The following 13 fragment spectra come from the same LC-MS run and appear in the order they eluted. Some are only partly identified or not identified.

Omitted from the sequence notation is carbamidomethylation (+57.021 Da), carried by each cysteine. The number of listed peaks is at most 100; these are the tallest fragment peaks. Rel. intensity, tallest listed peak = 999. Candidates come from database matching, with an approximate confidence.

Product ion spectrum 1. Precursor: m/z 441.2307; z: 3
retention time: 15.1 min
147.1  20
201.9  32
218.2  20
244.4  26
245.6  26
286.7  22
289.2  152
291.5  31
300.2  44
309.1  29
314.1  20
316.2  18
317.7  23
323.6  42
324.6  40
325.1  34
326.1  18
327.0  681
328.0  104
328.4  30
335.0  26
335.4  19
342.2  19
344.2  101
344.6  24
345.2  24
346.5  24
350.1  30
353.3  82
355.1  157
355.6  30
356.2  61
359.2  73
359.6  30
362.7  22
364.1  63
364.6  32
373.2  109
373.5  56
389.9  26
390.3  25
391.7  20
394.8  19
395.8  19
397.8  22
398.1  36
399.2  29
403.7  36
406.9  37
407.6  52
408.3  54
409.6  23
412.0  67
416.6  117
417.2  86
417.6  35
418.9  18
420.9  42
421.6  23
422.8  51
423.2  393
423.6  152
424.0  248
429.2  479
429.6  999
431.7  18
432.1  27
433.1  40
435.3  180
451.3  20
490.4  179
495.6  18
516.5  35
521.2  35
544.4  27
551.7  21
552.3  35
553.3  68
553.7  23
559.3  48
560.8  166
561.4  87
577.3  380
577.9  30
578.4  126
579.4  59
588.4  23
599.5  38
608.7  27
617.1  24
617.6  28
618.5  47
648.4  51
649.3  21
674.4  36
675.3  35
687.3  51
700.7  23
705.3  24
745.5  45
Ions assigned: 289.2 -> y3, 344.2 -> y8-H2O 2+, 353.3 -> y8 2+, 373.2 -> b8 2+, 416.6 -> b9 2+, 429.2 -> b4, 435.3 -> parent-H2O 3+, 490.4 -> y5, 560.8 -> y12 2+, 577.3 -> y6, 648.4 -> y7, 649.3 -> y7 iso1, 674.4 -> b7, 705.3 -> y8
Possible sequences:
1) SNKVSTGASSNAAK (0.99)
Mods: none; Monoisotopic mass: 1320.6634 Da

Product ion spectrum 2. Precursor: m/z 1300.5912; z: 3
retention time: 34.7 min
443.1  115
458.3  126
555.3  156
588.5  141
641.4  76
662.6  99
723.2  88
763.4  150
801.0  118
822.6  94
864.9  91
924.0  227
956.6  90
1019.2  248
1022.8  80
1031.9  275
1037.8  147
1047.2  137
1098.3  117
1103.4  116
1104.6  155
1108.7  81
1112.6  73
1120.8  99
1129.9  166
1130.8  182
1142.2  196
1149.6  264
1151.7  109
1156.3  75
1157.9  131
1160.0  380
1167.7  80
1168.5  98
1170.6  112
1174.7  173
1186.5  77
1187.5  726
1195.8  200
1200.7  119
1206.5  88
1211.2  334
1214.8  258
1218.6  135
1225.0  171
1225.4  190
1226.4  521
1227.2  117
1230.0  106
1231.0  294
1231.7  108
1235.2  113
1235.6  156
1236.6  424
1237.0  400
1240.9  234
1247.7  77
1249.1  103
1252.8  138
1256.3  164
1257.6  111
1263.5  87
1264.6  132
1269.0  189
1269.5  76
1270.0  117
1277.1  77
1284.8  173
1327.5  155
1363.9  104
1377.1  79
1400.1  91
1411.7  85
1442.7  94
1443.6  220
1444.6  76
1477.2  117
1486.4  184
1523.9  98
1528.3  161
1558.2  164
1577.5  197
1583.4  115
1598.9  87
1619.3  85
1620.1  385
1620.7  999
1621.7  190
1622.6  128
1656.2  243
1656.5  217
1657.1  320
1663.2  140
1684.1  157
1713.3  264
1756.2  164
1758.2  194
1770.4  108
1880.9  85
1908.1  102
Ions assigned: 458.3 -> b5-H2O, 588.5 -> y5, 1149.6 -> b12, 1174.7 -> y23 2+, 1235.6 -> y12, 1269.0 -> y25 2+, 1443.6 -> y14, 1444.6 -> y14 iso1, 1619.3 -> y32 2+, 1656.2 -> b34 2+, 1756.2 -> y35 2+
Possible sequences:
1) VSTTSDAPTSDSVDTSIDKSTEGSSHASSEISGSSPQEK at M+1 (0.65)
2) VSTTSDAPTSDSVDTSIDKSTEGSSHASSEISGSSPQ[Deamidated]EK (0.15)
The extra dalton could be deamidation or an isotope peak.

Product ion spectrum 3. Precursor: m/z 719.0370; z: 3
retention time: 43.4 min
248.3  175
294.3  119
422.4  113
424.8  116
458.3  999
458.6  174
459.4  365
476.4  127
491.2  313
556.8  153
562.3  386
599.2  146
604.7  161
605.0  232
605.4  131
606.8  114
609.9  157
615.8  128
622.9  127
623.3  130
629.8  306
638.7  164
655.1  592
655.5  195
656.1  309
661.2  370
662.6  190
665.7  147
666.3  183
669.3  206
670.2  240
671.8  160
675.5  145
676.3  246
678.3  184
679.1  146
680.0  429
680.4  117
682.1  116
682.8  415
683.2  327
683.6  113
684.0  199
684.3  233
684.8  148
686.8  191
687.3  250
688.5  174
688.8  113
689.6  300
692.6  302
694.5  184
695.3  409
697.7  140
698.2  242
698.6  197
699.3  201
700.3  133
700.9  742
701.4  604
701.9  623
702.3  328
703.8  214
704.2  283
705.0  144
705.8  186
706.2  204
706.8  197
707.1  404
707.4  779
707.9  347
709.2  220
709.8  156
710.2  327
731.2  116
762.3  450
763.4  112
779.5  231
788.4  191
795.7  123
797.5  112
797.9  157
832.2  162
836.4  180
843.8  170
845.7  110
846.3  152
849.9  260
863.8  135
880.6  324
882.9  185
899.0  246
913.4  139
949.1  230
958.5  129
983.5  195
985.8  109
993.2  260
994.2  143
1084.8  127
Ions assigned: 491.2 -> y4, 562.3 -> y5, 675.5 -> y6, 762.3 -> y7, 763.4 -> y7 iso1, 949.1 -> y18 2+, 958.5 -> b10
Possible sequences:
1) VASNGDTANKIGTYSLALCAK at M+1 (0.40)

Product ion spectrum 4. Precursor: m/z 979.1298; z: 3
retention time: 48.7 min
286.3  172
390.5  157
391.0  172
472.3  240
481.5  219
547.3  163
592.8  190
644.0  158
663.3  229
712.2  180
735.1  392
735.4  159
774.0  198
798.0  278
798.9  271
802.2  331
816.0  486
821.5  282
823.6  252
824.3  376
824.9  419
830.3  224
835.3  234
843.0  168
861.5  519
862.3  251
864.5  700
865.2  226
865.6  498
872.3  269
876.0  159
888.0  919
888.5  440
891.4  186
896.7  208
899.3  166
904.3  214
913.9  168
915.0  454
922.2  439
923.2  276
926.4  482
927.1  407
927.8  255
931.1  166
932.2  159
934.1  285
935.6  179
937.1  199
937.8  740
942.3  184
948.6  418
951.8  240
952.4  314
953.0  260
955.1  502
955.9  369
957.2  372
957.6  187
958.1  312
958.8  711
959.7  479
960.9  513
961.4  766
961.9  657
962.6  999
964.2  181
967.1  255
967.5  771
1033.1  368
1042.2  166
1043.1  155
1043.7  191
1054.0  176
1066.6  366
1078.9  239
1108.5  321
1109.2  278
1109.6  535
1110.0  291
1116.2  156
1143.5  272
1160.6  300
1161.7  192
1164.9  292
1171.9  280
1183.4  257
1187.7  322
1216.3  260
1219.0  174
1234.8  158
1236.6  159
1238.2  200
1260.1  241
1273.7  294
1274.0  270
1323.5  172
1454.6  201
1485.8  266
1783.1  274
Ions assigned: 286.3 -> y2-H2O, 547.3 -> y5, 592.8 -> y16 3+, 663.3 -> y18 3+, 824.3 -> y15 2+, 861.5 -> y8, 862.3 -> y8 iso1, 888.0 -> y16 2+, 937.8 -> y17 2+, 948.6 -> b9, 960.9 -> y9, 1043.7 -> b10-H2O, 1160.6 -> b11, 1161.7 -> b11 iso1, 1273.7 -> y12, 1323.5 -> y24 2+
Possible sequences:
1) DSSTNTLNDLVKPM[Oxidation]ESPEVAENGVSER at M+1 (0.75)
2) DSSTNTLNDLVKPM[Oxidation]ESPEVAEN[Deamidated]GVSER (0.25)
The extra dalton could be deamidation or an isotope peak.

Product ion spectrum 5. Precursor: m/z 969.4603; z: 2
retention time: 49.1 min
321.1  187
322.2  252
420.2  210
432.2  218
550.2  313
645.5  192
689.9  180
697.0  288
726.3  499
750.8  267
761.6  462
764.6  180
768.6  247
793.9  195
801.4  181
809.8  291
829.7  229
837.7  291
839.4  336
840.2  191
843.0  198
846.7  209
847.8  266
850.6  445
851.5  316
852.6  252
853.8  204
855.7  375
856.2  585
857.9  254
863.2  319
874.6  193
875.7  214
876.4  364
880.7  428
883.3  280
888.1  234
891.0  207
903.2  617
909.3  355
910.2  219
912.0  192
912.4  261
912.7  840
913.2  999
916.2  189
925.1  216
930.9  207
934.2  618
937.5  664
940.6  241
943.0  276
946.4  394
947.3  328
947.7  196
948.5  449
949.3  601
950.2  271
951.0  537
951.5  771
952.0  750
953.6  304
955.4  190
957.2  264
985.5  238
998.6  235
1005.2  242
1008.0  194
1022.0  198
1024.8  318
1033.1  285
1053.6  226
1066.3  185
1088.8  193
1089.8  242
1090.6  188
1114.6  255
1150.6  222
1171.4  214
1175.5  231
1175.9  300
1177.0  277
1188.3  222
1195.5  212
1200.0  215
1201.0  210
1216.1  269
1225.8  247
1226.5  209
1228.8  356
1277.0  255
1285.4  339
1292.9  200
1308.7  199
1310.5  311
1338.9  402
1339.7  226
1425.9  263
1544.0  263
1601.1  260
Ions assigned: 321.1 -> y3, 420.2 -> y4, 761.6 -> y7, 1088.8 -> y10, 1175.5 -> y11, 1338.9 -> y12, 1425.9 -> y13
Possible sequences:
1) SSYSSSYSNNVDLLVSSK at M+1 (0.20)
2) SSYSSSYSN[Deamidated]NVDLLVSSK (0.05)
The extra dalton could be deamidation or an isotope peak.

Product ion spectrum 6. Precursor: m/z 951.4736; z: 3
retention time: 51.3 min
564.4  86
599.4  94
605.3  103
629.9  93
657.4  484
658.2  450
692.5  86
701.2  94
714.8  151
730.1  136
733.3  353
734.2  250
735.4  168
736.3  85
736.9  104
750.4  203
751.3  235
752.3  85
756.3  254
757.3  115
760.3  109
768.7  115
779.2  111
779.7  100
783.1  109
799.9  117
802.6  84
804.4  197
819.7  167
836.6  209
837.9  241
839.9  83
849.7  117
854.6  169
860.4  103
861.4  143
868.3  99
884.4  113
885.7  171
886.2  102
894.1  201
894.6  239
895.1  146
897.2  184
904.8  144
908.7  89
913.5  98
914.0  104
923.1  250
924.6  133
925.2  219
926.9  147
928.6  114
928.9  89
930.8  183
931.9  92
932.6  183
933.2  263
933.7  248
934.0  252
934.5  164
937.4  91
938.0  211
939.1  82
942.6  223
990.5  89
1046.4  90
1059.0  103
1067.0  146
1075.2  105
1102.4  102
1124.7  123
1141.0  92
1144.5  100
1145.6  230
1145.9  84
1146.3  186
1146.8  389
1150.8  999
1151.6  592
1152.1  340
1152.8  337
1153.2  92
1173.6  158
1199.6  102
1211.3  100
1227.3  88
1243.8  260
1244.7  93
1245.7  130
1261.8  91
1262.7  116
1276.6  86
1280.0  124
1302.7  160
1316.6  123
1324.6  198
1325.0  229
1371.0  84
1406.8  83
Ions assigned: 564.4 -> y6, 783.1 -> y17 2+, 839.9 -> y19 2+, 1144.5 -> b24 2+, 1145.6 -> y12, 1173.6 -> b11, 1324.6 -> b28 2+, 1406.8 -> y15
Possible sequences:
1) KDEEDTTAVAIGGSASSSPVTLNGGGFVGK at M+1 (0.55)

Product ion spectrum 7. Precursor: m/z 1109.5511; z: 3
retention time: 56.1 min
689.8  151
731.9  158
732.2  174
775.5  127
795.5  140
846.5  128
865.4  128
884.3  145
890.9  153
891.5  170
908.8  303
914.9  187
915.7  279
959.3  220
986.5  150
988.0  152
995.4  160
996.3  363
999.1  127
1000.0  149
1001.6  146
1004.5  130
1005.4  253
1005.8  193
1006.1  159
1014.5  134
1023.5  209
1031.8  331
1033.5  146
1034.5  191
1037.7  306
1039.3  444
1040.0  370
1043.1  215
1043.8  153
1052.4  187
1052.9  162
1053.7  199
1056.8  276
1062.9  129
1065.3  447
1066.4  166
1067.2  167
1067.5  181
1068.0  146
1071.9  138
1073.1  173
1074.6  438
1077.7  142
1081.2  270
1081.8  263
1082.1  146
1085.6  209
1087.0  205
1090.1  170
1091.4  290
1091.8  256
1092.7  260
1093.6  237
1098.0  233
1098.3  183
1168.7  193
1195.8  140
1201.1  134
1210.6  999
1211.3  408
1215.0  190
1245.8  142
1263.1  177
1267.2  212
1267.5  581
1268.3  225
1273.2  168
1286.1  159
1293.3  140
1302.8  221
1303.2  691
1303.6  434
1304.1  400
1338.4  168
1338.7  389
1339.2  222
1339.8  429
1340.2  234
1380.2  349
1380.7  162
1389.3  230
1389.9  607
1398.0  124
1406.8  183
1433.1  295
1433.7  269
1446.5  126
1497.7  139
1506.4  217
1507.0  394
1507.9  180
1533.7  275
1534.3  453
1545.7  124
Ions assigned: 1023.5 -> y17 2+, 1037.7 -> y28 3+, 1039.3 -> b20 2+, 1067.2 -> y18 2+, 1267.5 -> y22 2+, 1303.2 -> y23 2+, 1338.7 -> y24 2+, 1339.8 -> b25-H2O 2+, 1389.3 -> y25 2+ or b26-H2O 2+, 1506.4 -> y27 2+, 1533.7 -> b28 2+
Possible sequences:
1) SEVFSTAADGQTSVEIN[Deamidated]VLQGEREFVRDNK (0.35)
2) SEVFSTAADGQTSVEINVLQ[Deamidated]GEREFVRDNK (0.30)
3) SEVFSTAADGQTSVEINVLQGER[Deamidated]EFVRDNK (0.05)
4) SEVFSTAADGQTSVEINVLQGEREFVRDN[Deamidated]K (0.05)
The doubt is over which residue is modified.

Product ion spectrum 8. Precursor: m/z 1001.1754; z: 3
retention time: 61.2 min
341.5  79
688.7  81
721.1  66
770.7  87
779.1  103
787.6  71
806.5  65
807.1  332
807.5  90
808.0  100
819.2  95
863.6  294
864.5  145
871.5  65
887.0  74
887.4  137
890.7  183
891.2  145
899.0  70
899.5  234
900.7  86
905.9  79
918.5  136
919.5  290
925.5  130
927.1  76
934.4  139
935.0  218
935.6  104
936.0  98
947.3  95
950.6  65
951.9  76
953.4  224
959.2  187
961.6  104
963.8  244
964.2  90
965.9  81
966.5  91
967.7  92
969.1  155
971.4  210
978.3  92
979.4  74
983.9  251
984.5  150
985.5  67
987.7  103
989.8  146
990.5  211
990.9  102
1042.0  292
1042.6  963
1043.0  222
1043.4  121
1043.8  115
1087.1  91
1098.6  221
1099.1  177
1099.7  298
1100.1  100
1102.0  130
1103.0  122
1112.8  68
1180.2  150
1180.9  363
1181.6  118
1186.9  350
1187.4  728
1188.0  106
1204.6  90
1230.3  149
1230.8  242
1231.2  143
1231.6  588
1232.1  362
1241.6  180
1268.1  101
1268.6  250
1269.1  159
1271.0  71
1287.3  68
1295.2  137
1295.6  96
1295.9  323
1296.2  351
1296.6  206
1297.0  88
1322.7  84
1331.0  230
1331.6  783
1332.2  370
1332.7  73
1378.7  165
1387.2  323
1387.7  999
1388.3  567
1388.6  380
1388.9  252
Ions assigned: 721.1 -> y14 2+, 807.1 -> y16 2+, 899.0 -> y18 2+, 918.5 -> b8, 934.4 -> y19 2+, 966.5 -> b19 2+, 1042.0 -> y21 2+, 1087.1 -> b22 2+, 1098.6 -> y22 2+, 1180.2 -> y23 2+, 1187.4 -> b11-NH3, 1204.6 -> b11, 1230.8 -> y24 2+, 1295.2 -> y25 2+, 1387.2 -> y27 2+
Possible sequences:
1) VQLAETYLSQAALGDANADAIGRGTFYGK at M+1 (0.55)
2) VQLAETYLSQAALGDAN[Deamidated]ADAIGRGTFYGK (0.20)
The extra dalton could be deamidation or an isotope peak.

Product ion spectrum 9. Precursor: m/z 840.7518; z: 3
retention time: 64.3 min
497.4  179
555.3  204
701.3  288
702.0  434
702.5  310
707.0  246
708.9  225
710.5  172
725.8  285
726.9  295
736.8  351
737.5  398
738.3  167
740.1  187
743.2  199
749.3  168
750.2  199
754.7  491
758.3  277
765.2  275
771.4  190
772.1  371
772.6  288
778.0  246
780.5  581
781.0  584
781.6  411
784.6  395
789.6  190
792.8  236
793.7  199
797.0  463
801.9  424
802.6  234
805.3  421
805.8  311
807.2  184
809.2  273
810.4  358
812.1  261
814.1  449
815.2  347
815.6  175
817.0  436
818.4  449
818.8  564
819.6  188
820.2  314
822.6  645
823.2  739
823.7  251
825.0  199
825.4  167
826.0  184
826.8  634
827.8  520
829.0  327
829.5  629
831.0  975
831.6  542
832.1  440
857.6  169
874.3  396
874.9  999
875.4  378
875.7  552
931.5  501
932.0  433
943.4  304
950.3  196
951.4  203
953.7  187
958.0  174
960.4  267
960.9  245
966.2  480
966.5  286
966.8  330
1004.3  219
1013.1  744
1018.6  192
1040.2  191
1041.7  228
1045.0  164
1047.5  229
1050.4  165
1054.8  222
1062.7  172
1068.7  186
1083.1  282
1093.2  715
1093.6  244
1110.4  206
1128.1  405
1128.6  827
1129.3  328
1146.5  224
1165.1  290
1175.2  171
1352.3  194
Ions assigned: 701.3 -> y13 2+, 736.8 -> y14 2+, 771.4 -> b15 2+ or y15-H2O 2+, 780.5 -> y15 2+, 831.0 -> y16 2+, 874.9 -> y17 2+, 931.5 -> y18 2+, 960.4 -> b8, 1047.5 -> b9, 1128.6 -> y21 2+
Possible sequences:
1) TYACYLSTSAGPVLGVMYLSTHK at M+1 (0.85)
Mods: only the fixed ones; Monoisotopic mass: 2518.2236 Da

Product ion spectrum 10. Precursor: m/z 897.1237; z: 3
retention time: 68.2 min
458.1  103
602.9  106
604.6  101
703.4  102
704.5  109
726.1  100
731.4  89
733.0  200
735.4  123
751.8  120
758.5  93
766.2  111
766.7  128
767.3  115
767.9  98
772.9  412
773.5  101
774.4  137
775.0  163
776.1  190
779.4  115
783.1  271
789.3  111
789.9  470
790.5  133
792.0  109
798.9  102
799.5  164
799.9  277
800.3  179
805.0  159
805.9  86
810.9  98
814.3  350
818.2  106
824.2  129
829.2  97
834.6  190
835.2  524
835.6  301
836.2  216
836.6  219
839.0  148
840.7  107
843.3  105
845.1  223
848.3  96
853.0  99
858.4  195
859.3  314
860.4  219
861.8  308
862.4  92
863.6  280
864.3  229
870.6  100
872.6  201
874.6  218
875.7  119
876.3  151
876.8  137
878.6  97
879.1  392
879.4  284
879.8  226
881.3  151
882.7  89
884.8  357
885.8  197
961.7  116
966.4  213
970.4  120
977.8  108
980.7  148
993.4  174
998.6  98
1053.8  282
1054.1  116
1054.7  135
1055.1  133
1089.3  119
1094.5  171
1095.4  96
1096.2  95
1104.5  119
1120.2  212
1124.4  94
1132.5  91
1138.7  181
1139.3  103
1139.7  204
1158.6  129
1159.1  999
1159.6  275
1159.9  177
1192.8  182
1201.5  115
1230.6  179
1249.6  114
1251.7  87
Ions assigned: 704.5 -> y6, 772.9 -> y21 3+, 776.1 -> b14 2+, 835.2 -> y22 3+, 881.3 -> b8, 961.7 -> y17 2+, 980.7 -> y8 or b9, 1053.8 -> y19 2+, 1094.5 -> b10, 1095.4 -> b10 iso1, 1138.7 -> y10, 1158.6 -> y21 2+, 1251.7 -> y22 2+
Possible sequences:
1) VSWPLPSNVNKDNVSAEFMDGILR at M+1 (0.95)
Mods: none; Monoisotopic mass: 2687.3377 Da

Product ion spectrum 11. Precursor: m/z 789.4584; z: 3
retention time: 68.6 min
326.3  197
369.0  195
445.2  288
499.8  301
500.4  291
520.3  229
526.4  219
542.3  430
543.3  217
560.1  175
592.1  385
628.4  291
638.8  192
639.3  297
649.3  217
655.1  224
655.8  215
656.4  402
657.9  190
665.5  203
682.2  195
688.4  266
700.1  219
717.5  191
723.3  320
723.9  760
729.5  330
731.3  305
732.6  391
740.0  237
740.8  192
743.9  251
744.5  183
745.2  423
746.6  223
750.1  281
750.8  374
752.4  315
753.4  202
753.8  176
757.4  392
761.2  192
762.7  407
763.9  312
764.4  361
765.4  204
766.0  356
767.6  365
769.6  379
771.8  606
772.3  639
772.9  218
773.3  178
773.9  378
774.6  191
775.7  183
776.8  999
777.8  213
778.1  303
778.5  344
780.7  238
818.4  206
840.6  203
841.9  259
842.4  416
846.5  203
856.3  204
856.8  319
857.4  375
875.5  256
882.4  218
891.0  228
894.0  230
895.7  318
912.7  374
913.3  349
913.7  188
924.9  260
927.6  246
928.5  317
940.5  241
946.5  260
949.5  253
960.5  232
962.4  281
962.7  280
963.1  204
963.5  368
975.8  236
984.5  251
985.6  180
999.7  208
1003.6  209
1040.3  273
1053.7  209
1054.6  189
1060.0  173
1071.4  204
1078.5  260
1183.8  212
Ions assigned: 445.2 -> y4, 542.3 -> y5, 592.1 -> b11 2+ or y12 2+, 750.8 -> y22 3+, 856.3 -> b17 2+, 912.7 -> b18 2+, 1183.8 -> y12
Possible sequences:
1) DIALANKETLIAGGPFVLPLANK at M+1 (0.30)

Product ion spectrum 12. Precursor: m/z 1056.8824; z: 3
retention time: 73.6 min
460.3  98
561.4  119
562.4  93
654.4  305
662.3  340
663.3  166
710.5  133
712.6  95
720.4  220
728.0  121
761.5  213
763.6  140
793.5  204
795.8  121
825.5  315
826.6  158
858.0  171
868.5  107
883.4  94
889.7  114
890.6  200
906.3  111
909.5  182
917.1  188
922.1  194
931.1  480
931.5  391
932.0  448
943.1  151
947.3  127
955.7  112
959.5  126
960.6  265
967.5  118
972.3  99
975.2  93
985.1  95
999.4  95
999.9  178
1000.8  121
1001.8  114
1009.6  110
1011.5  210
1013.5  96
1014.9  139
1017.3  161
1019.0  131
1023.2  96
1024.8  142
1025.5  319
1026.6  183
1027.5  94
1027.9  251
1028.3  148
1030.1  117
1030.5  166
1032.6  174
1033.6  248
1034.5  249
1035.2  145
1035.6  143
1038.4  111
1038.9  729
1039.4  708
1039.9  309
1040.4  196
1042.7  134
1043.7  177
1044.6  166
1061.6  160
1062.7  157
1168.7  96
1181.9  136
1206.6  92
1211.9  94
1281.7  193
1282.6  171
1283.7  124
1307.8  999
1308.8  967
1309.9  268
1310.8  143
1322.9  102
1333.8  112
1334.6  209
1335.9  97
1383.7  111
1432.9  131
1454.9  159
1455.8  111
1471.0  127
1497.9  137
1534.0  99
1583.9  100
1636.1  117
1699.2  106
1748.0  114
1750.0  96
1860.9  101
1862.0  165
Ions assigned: 654.4 -> y12 2+, 710.5 -> y6, 793.5 -> b14 2+, 825.5 -> y7, 826.6 -> y7 iso1, 931.1 -> b16 2+, 955.7 -> y17 2+, 1023.2 -> y27 3+, 1025.5 -> y9, 1026.6 -> y9 iso1, 1307.8 -> y12, 1308.8 -> y12 iso1, 1454.9 -> y13, 1455.8 -> y13 iso1, 1471.0 -> b13, 1534.0 -> y27 2+, 1860.9 -> b16
Possible sequences:
1) TDKIKDEDIVTLVDQFPGQSIDFFGALR at M+1 (0.40)
2) TDKIKDEDIVTLVDQ[Deamidated]FPGQSIDFFGALR (0.35)
3) TDKIKDEDIVTLVDQFPGQ[Deamidated]SIDFFGALR (0.10)

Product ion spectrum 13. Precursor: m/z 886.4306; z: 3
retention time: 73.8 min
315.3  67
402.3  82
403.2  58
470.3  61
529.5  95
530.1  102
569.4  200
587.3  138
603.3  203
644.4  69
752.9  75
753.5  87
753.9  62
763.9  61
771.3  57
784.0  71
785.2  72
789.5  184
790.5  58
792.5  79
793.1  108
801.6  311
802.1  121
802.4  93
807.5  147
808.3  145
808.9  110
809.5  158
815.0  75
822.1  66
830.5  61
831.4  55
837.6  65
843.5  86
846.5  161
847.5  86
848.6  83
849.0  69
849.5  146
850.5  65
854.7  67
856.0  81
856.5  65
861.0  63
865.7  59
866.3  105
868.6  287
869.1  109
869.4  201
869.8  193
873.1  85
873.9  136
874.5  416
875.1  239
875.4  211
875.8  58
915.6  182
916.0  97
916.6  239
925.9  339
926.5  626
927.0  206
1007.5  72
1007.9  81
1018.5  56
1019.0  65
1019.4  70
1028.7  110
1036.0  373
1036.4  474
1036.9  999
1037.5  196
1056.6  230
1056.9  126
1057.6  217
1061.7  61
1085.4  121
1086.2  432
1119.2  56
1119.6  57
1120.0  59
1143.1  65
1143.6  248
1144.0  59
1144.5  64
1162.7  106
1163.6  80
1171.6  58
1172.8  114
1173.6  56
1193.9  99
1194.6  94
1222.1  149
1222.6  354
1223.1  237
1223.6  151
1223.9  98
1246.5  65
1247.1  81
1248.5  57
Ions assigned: none made
Possible sequences: unidentified

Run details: The sample was prepared from Arabidopsis thaliana. The sample: strain: Col-0; material: seedlings; time: 12 days growth; extract: Strep-Tactin affinity purification of TST-AGO1 complexes. The digest was prepared with trypsin. Spectra from Orbitrap Fusion, fragmentation method CID. Fragment tolerance: 0.5 m/z.